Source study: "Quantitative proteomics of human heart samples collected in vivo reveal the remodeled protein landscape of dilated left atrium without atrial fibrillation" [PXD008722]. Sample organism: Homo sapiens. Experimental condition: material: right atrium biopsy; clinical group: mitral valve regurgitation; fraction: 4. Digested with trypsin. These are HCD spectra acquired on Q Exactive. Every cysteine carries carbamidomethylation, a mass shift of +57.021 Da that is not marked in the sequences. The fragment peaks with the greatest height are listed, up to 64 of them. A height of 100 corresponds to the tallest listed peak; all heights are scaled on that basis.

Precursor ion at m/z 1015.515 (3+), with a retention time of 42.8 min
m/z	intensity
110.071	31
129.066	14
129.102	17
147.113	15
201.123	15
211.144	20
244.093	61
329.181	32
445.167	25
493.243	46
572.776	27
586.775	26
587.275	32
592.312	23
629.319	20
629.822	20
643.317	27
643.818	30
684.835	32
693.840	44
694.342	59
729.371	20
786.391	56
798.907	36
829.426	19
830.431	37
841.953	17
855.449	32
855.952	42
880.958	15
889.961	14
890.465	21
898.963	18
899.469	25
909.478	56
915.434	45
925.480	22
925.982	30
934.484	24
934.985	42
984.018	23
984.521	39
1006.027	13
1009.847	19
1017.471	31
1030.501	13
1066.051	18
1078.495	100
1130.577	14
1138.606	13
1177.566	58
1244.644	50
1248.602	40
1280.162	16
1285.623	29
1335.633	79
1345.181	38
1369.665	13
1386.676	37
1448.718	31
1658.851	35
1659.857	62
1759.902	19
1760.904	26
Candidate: GADINAP(+15.99)DKHHITPLLSAVYEGHVSCVK
Estimated confidence: 45%
Other candidates: GADINAPDKH(+15.99)HITPLLSAVYEGHVSCVK 20%; GADINAPDKHH(+15.99)ITPLLSAVYEGHVSCVK 5%
Localization is not certain.
Measured neutral mass: 3043.523 Da
Fragment ions (first sequence): 1078.495 y9; 1335.633 y12; 1659.857 y15 iso1; 244.093 b3; 694.342 b13²⁺ iso1; 1177.566 y10; 786.391 y7; 493.243 y4; 915.434 y8; 693.840 b13²⁺; 855.952 b16²⁺ iso1; 934.985 b18²⁺ iso1; 1248.602 y11; 984.521 b19²⁺ iso1; 1386.676 b13; 798.907 b15²⁺; 1658.851 y15; 587.275 b11²⁺ iso1; 684.835 b13-H2O²⁺; 855.449 b16²⁺; 1017.471 b10-H2O; 110.071 immonium H; 1448.718 y13; 643.818 b12²⁺ iso1; 925.982 b18-H2O²⁺ iso1; 1285.623 b12; 643.317 b12²⁺; 586.775 b11²⁺; 1760.904 y16 iso1; 899.469 b17²⁺ iso1; 934.484 b18²⁺; 592.312 y5; 984.018 b19²⁺; 925.480 b18-H2O²⁺; 890.465 b17-H2O²⁺ iso1; 729.371 y6; 211.144 int PL; 1759.902 y16; 898.963 b17²⁺; 129.102 y1-H2O; 147.113 y1; 201.123 int LS; 129.066 b2; 889.961 b17-H2O²⁺